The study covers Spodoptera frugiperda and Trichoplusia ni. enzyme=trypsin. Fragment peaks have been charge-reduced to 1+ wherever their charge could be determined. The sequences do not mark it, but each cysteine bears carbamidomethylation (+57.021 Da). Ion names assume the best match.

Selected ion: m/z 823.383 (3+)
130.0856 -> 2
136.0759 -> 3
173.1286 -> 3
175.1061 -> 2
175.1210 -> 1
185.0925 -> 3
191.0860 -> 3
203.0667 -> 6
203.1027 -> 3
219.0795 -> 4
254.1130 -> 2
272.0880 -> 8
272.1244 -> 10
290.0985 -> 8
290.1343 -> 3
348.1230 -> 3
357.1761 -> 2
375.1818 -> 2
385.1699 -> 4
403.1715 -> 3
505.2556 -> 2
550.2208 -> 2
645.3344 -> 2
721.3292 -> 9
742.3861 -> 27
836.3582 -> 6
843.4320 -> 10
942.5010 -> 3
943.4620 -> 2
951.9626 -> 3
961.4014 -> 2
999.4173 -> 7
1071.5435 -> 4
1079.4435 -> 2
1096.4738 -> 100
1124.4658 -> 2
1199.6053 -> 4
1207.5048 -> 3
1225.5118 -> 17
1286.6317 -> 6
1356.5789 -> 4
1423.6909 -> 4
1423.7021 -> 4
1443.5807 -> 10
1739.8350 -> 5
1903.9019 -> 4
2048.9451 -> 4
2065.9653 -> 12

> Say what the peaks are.
m/z 175.1210: y1
m/z 645.3344: y6
m/z 742.3861: y7
m/z 843.4320: y8
m/z 942.5010: y9
m/z 1071.5435: y10
m/z 1199.6053: y11
m/z 1286.6317: y12
m/z 1423.6909: y13
m/z 1739.8350: y16
m/z 951.9626: y17^2
m/z 2065.9653: y18
m/z 203.0667: b2
m/z 290.0985: b3
m/z 2048.9451: y18-17
m/z 272.0880: b3-18
m/z 385.1699: b4-18
m/z 357.1761: internal-QEV
m/z 136.0759: immonium Y

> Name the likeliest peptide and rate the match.
  SDSIYYTSQHSQEVTPTGNTPR [0.99]

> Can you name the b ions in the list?
b2 and b3.

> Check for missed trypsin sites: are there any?
None present.

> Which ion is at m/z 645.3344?
m/z 645.3344 represents y6, namely the last 6 residues (TGNTPR), charge 1+.

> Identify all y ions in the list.
y1, y6, y7, y8, y9, y10, y11, y12, y13, y16, y17 and y18.